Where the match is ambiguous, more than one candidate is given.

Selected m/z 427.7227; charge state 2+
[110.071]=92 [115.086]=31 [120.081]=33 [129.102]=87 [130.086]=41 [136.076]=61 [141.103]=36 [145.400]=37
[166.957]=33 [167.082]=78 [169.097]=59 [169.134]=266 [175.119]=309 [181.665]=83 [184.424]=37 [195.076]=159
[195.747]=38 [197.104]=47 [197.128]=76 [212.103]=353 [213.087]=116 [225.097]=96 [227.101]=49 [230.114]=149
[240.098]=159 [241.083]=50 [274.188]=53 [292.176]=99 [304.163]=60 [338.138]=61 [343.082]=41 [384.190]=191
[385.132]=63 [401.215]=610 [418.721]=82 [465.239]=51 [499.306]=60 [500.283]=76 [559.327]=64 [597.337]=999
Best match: QEPVPER (prob. 0.99)
Theoretical neutral mass: 853.4294 Da | Backbone bonds with an ion: 5 of 6 | From protein: Possible transcriptional regulatory protein (Probably TetR-family) (Rv3055, P95103) | Organism: Mycobacterium tuberculosis | Residues the ladder does not order: Q1-E2
Peak annotations:
[110.071]=92 [unassigned] [115.086]=31 [unassigned] [120.081]=33 [unassigned] [129.102]=87 [unassigned] [130.086]=41 [unassigned] [136.076]=61 [unassigned] [141.103]=36 [unassigned] [145.400]=37 [unassigned]
[166.957]=33 [unassigned] [167.082]=78 [unassigned] [169.097]=59 [unassigned] [169.134]=266 [PV-28 internal] [175.119]=309 [y1] [181.665]=83 [unassigned] [184.424]=37 [unassigned] [195.076]=159 [unassigned]
[195.747]=38 [unassigned] [197.104]=47 [unassigned] [197.128]=76 [PV internal] [212.103]=353 [unassigned] [213.087]=116 [unassigned] [225.097]=96 [unassigned] [227.101]=49 [EP internal] [230.114]=149 [a2]
[240.098]=159 [b2-18] [241.083]=50 [b2-17] [274.188]=53 [unassigned] [292.176]=99 [unassigned] [304.163]=60 [y2] [338.138]=61 [b3-17] [343.082]=41 [unassigned] [384.190]=191 [y3-17]
[385.132]=63 [unassigned] [401.215]=610 [y3] [418.721]=82 [precursor-18^2+] [465.239]=51 [unassigned] [499.306]=60 [unassigned] [500.283]=76 [y4] [559.327]=64 [unassigned] [597.337]=999 [y5]

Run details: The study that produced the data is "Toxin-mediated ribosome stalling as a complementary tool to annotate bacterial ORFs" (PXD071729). Sample source (organism): Mycobacterium tuberculosis H37Rv. Proteolysis: trypsin. Instrument | Orbitrap Eclipse.